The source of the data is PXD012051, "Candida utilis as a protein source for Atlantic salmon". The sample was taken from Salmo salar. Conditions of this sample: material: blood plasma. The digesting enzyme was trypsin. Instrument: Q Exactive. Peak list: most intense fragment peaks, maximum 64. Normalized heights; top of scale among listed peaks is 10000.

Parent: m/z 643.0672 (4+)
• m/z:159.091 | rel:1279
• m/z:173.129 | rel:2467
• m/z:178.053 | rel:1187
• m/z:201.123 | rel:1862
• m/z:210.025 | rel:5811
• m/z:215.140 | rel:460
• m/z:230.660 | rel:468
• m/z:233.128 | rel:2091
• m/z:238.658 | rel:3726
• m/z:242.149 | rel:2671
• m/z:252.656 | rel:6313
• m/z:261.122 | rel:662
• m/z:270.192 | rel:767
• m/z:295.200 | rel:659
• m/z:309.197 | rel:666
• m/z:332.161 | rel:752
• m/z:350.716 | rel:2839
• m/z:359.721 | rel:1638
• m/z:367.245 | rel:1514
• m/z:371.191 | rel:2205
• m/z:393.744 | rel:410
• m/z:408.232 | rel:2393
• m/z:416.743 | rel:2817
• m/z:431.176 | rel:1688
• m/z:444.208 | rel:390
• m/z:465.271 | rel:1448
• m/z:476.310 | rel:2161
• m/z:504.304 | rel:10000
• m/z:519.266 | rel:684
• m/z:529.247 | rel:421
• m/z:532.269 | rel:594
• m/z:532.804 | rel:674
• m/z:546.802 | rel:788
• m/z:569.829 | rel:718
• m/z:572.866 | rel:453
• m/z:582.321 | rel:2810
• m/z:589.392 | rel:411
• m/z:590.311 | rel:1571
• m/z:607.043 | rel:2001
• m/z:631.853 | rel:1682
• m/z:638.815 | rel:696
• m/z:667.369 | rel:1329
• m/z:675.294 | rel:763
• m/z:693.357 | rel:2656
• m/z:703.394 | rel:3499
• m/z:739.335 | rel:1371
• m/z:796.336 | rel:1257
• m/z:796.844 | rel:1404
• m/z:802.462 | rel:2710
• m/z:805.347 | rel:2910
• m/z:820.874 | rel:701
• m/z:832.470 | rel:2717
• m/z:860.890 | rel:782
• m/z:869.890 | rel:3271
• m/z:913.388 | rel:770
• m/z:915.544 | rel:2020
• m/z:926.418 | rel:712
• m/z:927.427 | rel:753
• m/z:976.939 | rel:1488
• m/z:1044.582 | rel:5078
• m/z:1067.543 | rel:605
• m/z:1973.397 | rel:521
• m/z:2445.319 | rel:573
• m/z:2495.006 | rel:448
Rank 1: unknown
Precursor neutral mass: 2568.240 Da